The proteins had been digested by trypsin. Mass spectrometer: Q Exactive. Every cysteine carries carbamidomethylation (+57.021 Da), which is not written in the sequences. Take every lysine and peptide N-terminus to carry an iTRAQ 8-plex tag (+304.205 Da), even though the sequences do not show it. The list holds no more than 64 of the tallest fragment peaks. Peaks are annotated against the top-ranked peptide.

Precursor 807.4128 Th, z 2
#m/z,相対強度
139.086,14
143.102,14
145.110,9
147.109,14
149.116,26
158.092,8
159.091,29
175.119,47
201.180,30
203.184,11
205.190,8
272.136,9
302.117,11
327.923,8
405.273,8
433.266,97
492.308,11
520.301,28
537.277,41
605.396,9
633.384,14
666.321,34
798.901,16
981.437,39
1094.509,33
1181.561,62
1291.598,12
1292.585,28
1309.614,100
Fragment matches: 175.119 is y1 +R, 537.277 is y4 +FTN, 666.321 is y5 +E, 981.437 is y7 +WE, 1094.509 is y8 +I, 1181.561 is y9 +S, 433.266 is b1 +Q, 520.301 is b2 +S, 633.384 is b3 +I, 158.092 is y1-NH3, 272.136 is y2-NH3, 405.273 is a1, 492.308 is a2, 605.396 is a3, 798.901 is parent-NH3++, 159.091 is W immonium
Assignment: QSIWEEFTNR - confident
Molecular formula: C65[13C]7H108N19[15N]O22 | Mass error: -2.6 ppm | Protein: Very long-chain fatty acid transport protein (FATP4, A0A6N0C0H8) | Location: 393-402 | Residues the ladder does not order: W4-E5, F7-N9